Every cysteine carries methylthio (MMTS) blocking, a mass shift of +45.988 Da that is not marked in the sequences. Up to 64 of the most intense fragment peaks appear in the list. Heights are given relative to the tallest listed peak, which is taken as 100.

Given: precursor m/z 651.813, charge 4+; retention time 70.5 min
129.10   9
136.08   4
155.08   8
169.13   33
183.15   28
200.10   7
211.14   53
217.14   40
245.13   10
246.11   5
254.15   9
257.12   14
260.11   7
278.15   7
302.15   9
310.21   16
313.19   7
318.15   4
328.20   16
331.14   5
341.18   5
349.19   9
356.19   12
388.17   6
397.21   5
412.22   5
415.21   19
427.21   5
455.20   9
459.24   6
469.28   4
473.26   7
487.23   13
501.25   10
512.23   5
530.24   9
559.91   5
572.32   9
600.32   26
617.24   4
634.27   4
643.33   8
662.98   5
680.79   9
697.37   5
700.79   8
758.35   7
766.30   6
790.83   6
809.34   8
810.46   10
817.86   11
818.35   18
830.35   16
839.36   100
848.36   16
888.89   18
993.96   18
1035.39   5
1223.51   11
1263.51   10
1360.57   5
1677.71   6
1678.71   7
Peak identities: -
Candidate: no reliable match

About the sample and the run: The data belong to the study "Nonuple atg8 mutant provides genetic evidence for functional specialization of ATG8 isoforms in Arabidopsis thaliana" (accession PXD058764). The analysed material came from Arabidopsis thaliana. The study tests whether the nine ATG8 isoforms of Arabidopsis thaliana have specialised functions, using a nonuple atg8 mutant complemented with single isoforms. Proximity labelling proteomics (TurboID fused to ATG8A or ATG8H, with TurboID alone as control) in seedlings under nitrogen starvation or control medium identifies isoform-specific interactors. Protease used: trypsin. Setup: Orbitrap Exploris 480, HCD.